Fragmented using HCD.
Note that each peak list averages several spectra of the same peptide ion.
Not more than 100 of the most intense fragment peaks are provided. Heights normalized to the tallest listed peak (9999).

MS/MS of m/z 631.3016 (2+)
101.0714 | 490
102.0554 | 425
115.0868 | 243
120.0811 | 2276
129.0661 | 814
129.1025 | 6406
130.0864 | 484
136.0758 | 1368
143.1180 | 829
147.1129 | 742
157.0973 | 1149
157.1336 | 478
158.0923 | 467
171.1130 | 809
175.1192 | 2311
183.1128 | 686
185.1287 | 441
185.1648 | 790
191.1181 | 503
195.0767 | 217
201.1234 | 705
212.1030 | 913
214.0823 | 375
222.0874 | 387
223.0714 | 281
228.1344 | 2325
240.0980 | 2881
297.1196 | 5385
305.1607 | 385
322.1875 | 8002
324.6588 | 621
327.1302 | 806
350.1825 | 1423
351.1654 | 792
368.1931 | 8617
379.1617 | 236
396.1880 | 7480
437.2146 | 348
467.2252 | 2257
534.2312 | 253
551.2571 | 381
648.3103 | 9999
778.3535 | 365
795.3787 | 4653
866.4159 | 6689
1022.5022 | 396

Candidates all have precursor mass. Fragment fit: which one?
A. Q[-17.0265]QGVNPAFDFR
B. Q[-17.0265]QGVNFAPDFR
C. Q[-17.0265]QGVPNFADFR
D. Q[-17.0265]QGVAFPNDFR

Best fit: D

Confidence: very high
Peak identities: y1 at 175.1192; y2 at 322.1875; y3 at 437.2146; y4 at 551.2571; y5 at 648.3103; y5^2+ at 324.6588; y6 at 795.3787; y7 at 866.4159; y9 at 1022.5022; b2 at 240.0980; b3 at 297.1196; b4 at 396.1880; b5 at 467.2252; y1-NH3 at 158.0923; y2-NH3 at 305.1607; y4-NH3 at 534.2312; y6-NH3 at 778.3535; b2-H2O at 222.0874; b2-NH3 at 223.0714; b4-NH3 at 379.1617; a2 at 212.1030; a4 at 368.1931; int GV-CO at 129.1025; int VA-CO at 143.1180; int GV at 157.0973; int VA at 171.1130; int GVA at 228.1344; int PND at 327.1302; imm Q at 101.0714; imm F at 120.0811